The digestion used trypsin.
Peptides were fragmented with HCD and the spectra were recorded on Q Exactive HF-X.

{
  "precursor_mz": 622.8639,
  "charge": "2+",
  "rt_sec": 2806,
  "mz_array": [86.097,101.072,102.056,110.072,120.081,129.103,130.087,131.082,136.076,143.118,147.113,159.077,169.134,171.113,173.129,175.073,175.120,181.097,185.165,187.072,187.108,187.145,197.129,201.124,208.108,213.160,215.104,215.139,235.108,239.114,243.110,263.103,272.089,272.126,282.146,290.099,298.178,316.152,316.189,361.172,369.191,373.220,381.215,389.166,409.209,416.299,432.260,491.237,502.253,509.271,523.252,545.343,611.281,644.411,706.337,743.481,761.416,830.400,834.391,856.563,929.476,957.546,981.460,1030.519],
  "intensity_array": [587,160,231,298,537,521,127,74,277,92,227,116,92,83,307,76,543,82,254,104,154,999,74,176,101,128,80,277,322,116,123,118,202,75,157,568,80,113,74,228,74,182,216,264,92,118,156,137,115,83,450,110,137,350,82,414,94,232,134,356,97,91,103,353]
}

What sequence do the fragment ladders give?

The neutral mass calculated from the precursor m/z 622.8639 and charge 2+ is 1243.713 Da.

Starting from water plus a proton (19.018), the y series reads from the C-terminus:
y1 147.113: +128.095 = K
y3 416.299: +269.186 = a mass that would fit L/I + R
y4 545.343: +129.044 = E
y5 644.411: +99.068 = V
y6 743.481: +99.070 = V
y7 856.563: +113.082 = L/I
MH+ - last y ion: 388.16 = an open gap

The b-ion series, read from the N-terminus, with a start of 1.007 (one proton):
b2 175.073: +174.066 = tentatively S + S
b3 290.099: +115.026 = D
b4 389.166: +99.067 = V
b5 502.253: +113.087 = L/I

Partial sequence: <gap 174.066>DVLVVE<gap 269.186>K. L stands for leucine or isoleucine, which have the same mass.

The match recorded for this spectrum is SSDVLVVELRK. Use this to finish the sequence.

174.066: SS, 174.064 by calculation
269.186: LR, 269.185 by calculation
The whole peptide comes to 1243.714 Da, against 1243.713 measured.

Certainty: confident
What each peak is: 86.097: imm(L/I), 102.056: imm(E), 129.103: y1-H2O, 130.087: y1-NH3, 147.113: y1, 175.073: b2, 272.089: b3-H2O, 290.099: b3, 361.172: a4, 389.166: b4, 416.299: y3, 502.253: b5, 545.343: y4, 644.411: y5, 743.481: y6, 856.563: y7